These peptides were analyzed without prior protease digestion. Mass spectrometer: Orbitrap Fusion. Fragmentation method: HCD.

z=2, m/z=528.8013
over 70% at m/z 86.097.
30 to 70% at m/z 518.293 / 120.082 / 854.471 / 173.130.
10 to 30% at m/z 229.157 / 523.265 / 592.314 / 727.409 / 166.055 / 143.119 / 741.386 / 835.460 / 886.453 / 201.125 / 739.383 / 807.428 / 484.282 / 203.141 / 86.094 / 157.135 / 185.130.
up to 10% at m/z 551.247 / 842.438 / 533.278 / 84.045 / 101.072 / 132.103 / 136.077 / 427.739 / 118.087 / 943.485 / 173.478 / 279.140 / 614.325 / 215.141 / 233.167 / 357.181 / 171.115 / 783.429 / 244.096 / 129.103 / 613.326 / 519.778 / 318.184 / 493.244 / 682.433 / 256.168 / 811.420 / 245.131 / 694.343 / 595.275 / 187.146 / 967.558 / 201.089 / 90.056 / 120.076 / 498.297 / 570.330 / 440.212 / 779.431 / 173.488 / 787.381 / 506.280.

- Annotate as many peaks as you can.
  Imm-E-H2O	84.045
Imm-L/I	86.097
y1	90.056
Imm-Q	101.072
a2	157.135
b2	185.130
y2	203.141
b3	256.168
internal LDQ	357.181
b5	498.297
b6	613.326
b7	741.386
y7-H2O	783.429
b8	854.471
b9	967.558

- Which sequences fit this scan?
  ALAELDQLLA - near certain, 99%

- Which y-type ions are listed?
  y1 and y2.